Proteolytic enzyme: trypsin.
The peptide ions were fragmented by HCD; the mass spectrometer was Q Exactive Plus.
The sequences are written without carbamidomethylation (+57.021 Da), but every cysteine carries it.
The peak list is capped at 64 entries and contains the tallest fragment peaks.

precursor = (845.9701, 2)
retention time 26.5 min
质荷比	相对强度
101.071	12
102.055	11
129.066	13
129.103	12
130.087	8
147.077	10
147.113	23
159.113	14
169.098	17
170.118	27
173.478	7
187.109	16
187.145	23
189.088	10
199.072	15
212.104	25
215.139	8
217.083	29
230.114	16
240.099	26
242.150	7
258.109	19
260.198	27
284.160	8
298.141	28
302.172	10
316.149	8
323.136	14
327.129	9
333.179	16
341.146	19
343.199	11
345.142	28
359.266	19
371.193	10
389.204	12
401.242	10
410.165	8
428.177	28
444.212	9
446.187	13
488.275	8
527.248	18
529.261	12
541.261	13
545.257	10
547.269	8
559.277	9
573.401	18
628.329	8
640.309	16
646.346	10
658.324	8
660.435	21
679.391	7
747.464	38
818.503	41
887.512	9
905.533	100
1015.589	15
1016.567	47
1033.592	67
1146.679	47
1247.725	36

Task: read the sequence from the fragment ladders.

In neutral form, the 2+ precursor at m/z 845.9701 has a mass of 1689.926 Da.

y ladder, starting at 19.018 for water plus a proton, read from the C-terminus:
y1 147.113: +128.095 = K
y2 260.198: +113.085 = L/I
y3 359.266: +99.068 = V
y? 573.401: +214.135 = a gap consistent with L/I + T
y? 660.435: +87.034 = S
y? 747.464: +87.029 = S
y? 818.503: +71.039 = A
y? 905.533: +87.030 = S
y? 1033.592: +128.059 = Q
y? 1146.679: +113.087 = L/I
y? 1247.725: +101.046 = T
MH+ - last y ion: 443.21 = unidentified residues

b ladder (N-terminus first), start = proton (1.007):
b2 187.109: +186.102 = a gap consistent with S + V
b3 316.149: +129.040 = E
b4 444.212: +128.063 = Q
b5 545.257: +101.045 = T

That gives <186.102>EQTLQSASS<214.135>VLK; these steps do not settle the rest. Mass does not tell L from I, so L stands for either.

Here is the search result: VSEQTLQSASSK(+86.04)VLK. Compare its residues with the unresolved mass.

Gap 186.102 -> VS (186.100)
Gap 214.135 -> K(+86.04) (214.132)
The whole peptide comes to 1689.915 Da, against 1689.926 measured.

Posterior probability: 90%
Ion assignments: y1+ (147.113); y2+ (260.198); y3+ (359.266); y4+ (573.401); y5+ (660.435); y6+ (747.464); y7+ (818.503); y8+ (905.533); y9+ (1033.592); y10+ (1146.679); y11+ (1247.725); b2+ (187.109); b3+ (316.149); b4+ (444.212); b5+ (545.257); y1-H2O+ (129.103); y1-NH3+ (130.087); y7-NH3++ (401.242); y9-H2O+ (1015.589); y9-NH3+ (1016.567); y12-H2O++ (679.391); b2-H2O+ (169.098); b3-H2O+ (298.141); b5-H2O+ (527.248); b12-NH3++ (658.324); a2+ (159.113); int TL-CO (187.145); int SE-CO (189.088); int SE-H2O (199.072); int QT-H2O (212.104); int TL (215.139); int SE (217.083); int QT (230.114); int EQ-H2O (240.099); int LQ (242.150); int EQ (258.109); int SK(+86.04)-H2O (284.160); int SK(+86.04) (302.172); int SEQ-H2O (327.129); int QTL (343.199); int SEQ (345.142); int SSK(+86.04)-H2O (371.193); int SSK(+86.04) (389.204); int SEQT (446.187); int SSK(+86.04)V (488.275); immonium Q (101.071); immonium E (102.055)